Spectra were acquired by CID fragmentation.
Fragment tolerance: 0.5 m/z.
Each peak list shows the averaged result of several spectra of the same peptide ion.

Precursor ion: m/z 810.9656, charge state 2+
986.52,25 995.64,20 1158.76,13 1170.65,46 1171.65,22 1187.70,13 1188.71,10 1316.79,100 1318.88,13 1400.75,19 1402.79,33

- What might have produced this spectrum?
  (itraq8)-ASYTMQLAK(itraq8)
ID confidence: almost certain, 99%
Other candidates: none found

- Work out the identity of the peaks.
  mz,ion
986.52,b6
995.64,y6
1158.76,y7
1170.65,b8
1171.65,b8 13C

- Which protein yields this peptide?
  Elongation factor G, chloroplastic (CPEFG, Q9SI75), residues 754 to 762.

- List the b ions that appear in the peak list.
  b6 and b8.